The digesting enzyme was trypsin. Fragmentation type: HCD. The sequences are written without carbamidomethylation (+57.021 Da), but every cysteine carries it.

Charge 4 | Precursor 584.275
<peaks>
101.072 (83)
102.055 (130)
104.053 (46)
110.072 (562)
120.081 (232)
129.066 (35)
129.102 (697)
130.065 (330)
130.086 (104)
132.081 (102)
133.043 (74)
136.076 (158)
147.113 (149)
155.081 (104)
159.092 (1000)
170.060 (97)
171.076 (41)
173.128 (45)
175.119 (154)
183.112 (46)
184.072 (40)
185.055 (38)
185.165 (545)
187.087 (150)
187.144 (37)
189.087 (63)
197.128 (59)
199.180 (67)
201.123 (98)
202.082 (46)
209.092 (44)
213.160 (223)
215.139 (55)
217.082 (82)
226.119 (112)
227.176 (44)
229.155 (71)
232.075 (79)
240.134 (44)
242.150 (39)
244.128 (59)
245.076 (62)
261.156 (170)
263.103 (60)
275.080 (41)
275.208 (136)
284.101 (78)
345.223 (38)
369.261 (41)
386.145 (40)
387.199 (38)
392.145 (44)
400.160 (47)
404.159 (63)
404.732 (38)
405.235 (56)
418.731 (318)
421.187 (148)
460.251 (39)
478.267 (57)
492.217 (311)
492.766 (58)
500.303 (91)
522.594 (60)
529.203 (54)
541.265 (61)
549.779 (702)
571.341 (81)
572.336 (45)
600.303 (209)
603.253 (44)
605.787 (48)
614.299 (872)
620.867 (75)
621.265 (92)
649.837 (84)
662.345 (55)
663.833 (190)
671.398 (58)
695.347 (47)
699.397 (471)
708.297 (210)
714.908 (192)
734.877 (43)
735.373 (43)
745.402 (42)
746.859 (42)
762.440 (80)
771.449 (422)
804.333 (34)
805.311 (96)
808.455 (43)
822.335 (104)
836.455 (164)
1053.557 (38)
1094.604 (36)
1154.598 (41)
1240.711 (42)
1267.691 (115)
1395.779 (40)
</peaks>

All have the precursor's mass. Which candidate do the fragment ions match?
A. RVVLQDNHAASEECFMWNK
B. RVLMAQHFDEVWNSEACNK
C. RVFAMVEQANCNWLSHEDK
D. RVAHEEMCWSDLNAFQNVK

Candidate B. b and y ions matched: 2 for A, 15 for B, 1 for C and 1 for D.

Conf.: very high, 99%
Interpreted peaks: 101.072 -> imm Q, 102.055 -> imm E, 104.053 -> imm M, 110.072 -> imm H, 120.081 -> b2-NH3 2+, 129.102 -> y1-H2O, 130.086 -> y1-NH3, 133.043 -> imm C(cam), 147.113 -> y1, 159.092 -> imm W, 184.072 -> internal NS-H2O, 185.165 -> internal VL-CO, 189.087 -> internal SE-CO, 202.082 -> internal NS, 213.160 -> internal VL, 217.082 -> internal SE, 232.075 -> internal AC, 244.128 -> y2-NH3, 245.076 -> internal DE, 261.156 -> y2, 263.103 -> internal FD, 275.080 -> internal CN, 369.261 -> b3, 392.145 -> internal FDE, 400.160 -> internal HFD, 404.159 -> y3-NH3, 418.731 -> b7 2+, 421.187 -> y3, 500.303 -> b4, 529.203 -> internal HFDE, 541.265 -> b9-NH3 2+, 549.779 -> b9 2+, 571.341 -> b5, 603.253 -> y5-H2O, 605.787 -> b10-NH3 2+, 614.299 -> b10 2+, 621.265 -> y5, 663.833 -> b11 2+, 671.398 -> a6, 699.397 -> b6, 708.297 -> y6, 804.333 -> y7-H2O, 805.311 -> y7-NH3, 808.455 -> a7, 822.335 -> y7, 836.455 -> b7